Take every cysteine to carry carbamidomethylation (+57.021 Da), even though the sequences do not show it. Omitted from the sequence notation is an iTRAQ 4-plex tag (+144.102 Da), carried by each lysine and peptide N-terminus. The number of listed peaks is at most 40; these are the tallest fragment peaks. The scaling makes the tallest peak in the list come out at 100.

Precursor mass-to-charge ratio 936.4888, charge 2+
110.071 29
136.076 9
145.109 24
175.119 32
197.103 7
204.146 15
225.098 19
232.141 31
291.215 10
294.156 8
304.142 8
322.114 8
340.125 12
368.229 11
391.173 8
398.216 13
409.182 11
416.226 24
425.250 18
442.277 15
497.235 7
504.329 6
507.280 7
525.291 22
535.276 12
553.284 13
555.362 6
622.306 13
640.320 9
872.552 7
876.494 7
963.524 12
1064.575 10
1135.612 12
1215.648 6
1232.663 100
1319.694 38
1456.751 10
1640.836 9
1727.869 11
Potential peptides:
* SPSHSPATSASYIGPIR (prob. 99%)
Mods: only the fixed ones
Formula: C79[13C]3H130N23[15N]O26
Mass error: -1.5 ppm
Protein match: Alpha-N-acetylgalactosaminide alpha-2,6-sialyltransferase 2 (St6galnac2, C0J8I2)
Protein's organism: Mus musculus
Measured neutral mass: 1870.963 Da
Order taken from the database: P2-S3, A10-Y12, G14-I16
Assigned peaks:
175.119 → y1+ +R
442.277 → y4+ +GPI
555.362 → y5+ +I
876.494 → y8+ +ASY
963.524 → y9+ +S
1064.575 → y10+ +T
1135.612 → y11+ +A
1232.663 → y12+ +P
1319.694 → y13+ +S
1456.751 → y14+ +H
1640.836 → y16+ +PS
232.141 → b1+ +S
416.226 → b3+ +PS
553.284 → b4+ +H
640.320 → b5+ +S
368.229 → y3-NH3+
425.250 → y4-NH3+
1215.648 → y12-NH3+
398.216 → b3-H2O+
535.276 → b4-H2O+
622.306 → b5-H2O+
204.146 → a1+
525.291 → a4+
197.103 → internal SH-CO
225.098 → internal SH
409.182 → internal PSHS
110.071 → imm H
136.076 → imm Y
145.109 → intact tag

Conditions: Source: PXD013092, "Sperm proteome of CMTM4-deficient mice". Sampled organism(s): Mus musculus. Sample conditions: material: sperm; itraq mix: Cmtm4 knockout and wild type. The proteins had been digested by trypsin. The measurements were made on Q Exactive.